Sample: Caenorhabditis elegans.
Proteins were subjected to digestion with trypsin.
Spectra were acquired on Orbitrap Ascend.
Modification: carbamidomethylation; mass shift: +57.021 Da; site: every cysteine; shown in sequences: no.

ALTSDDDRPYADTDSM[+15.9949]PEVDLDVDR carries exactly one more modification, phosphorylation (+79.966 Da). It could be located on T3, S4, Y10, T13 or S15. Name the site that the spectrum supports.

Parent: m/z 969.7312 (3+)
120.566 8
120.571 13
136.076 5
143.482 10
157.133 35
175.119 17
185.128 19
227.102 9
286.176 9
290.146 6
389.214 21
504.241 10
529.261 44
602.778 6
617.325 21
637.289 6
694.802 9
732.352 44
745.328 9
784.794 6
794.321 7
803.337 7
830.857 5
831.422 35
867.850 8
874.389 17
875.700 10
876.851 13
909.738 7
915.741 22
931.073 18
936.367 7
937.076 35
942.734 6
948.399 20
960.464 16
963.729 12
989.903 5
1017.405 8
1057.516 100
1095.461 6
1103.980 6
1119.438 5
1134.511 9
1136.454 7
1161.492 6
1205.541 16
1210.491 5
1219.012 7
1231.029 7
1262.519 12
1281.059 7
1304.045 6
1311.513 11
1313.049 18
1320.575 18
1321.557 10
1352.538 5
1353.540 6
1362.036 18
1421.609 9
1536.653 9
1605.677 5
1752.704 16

S15 is the modified position, so the peptide reads ALTSDDDRPYADTDS[+79.9663]M[+15.9949]PEVDLDVDR. Supporting ion data: b13 at 1421.609 and b14 at 1536.653. Fit: S15, not T13. Take b11 at 1205.541, b12 at 1320.575 and b14 at 1536.653: this evidence fits S15 and not Y10. The ion evidence from b8 at 874.389, b11 at 1205.541 and b12 at 1320.575 matches a modified S15 and not a modification on S4.

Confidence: 98%
Identified fragments: 136.076 -> imm Y | 157.133 -> a2 | 175.119 -> y1 | 185.128 -> b2 | 227.102 -> int(PE) | 286.176 -> b3 | 290.146 -> y2 | 389.214 -> y3 | 504.241 -> y4 | 529.261 -> y9^2+ | 602.778 -> y10^2+ | 617.325 -> y5 | 637.289 -> y11-H3PO4^2+ | 694.802 -> y12-H3PO4^2+ | 732.352 -> y6 | 745.328 -> y13-H3PO4^2+ | 794.321 -> y13^2+ | 803.337 -> b15-H3PO4^2+ | 831.422 -> y7 | 874.389 -> b8 | 876.851 -> b16-H3PO4^2+ | 937.076 -> precursor-H3PO4^3+ | 948.399 -> precursor-CH4SO^3+ | 960.464 -> y8 | 963.729 -> precursor-H2O^3+ | 989.903 -> b18-H3PO4^2+ | 1017.405 -> y17^2+ | 1057.516 -> y9 | 1095.461 -> y18^2+ | 1103.980 -> y19-H3PO4^2+ | 1134.511 -> b10 | 1161.492 -> y20-H3PO4^2+ | 1205.541 -> b11 | 1210.491 -> y20^2+ | 1219.012 -> y21-H3PO4^2+ | 1262.519 -> y22-H3PO4^2+ | 1311.513 -> y22^2+ | 1313.049 -> y23-H3PO4^2+ | 1320.575 -> b12 | 1353.540 -> y11-H2O | 1362.036 -> y23^2+ | 1421.609 -> b13 | 1536.653 -> b14 | 1605.677 -> b15-H3PO4 | 1752.704 -> b16-H3PO4